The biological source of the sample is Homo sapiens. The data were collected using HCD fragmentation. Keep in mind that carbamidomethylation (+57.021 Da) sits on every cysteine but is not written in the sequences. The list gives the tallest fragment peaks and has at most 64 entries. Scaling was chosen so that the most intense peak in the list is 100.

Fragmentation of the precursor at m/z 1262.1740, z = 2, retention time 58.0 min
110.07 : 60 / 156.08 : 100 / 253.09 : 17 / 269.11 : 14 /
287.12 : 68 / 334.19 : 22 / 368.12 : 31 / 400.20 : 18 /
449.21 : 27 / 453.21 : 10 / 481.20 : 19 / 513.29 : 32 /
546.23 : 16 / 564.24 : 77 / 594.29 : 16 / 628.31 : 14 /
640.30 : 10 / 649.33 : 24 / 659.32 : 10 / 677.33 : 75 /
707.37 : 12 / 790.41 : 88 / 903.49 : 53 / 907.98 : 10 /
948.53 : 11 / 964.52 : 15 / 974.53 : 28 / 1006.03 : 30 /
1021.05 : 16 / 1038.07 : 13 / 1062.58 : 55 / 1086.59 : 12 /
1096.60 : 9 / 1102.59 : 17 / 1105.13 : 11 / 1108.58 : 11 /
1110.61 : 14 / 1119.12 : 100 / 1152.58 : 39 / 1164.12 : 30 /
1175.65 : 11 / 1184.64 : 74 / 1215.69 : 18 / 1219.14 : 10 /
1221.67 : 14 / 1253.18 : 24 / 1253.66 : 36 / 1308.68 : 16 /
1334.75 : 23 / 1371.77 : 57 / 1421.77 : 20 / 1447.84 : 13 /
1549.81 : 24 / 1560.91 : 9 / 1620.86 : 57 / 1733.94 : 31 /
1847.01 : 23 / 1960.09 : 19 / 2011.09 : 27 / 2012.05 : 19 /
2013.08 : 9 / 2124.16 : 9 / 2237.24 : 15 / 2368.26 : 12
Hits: {"PVHDDILIAQLRPGQEIDLLMH": 0.99}
Elemental formula: C112H183N31O33S; Calculated monoisotopic mass: 2522.3315 Da; Precursor error: +0.8 ppm; Intensity explained: 88%; Cleavages seen: 16 of 21; Species: Homo sapiens; Order not fixed by the main ion series: P1-V2, P13-I17
Identified fragments: y1 +H = 156.08, y2 +M = 287.12, y3 +L = 400.20, y4 +L = 513.29, y5 +D = 628.31, y10 = 1152.58, y11 +R = 1308.68, y12 +L = 1421.77, y13 +Q = 1549.81, y14 +A = 1620.86, y15 +I = 1733.94, y16 +L = 1847.01, y17 +I = 1960.09, y18 2+ +D = 1038.07, y20 2+ +HD = 1164.12, b3 +PVH = 334.19, b4 +D = 449.21, b5 +D = 564.24, b6 +I = 677.33, b7 +L = 790.41, b8 +I = 903.49, b9 +A = 974.53, b10 +Q = 1102.59, b11 +L = 1215.69, b12 +R = 1371.77, b17 2+ = 948.53, b18 +D = 2011.09, b18 2+ = 1006.03, b19 +L = 2124.16, b19 2+ = 1062.58, b20 +L = 2237.24, b20 2+ = 1119.12, b21 +M = 2368.26, b21 2+ = 1184.64, y2-H2O = 269.11, y19-H2O 2+ = 1086.59, b5-H2O = 546.23, b6-H2O = 659.32, b20-NH3 2+ = 1110.61, b21-H2O 2+ = 1175.65, a6 = 649.33, p-H2O 2+ = 1253.18, p-NH3 2+ = 1253.66, int. HD = 253.09, int. HDD = 368.12, int. HDDI = 481.20, int. PGQEID = 640.30, H immonium = 110.07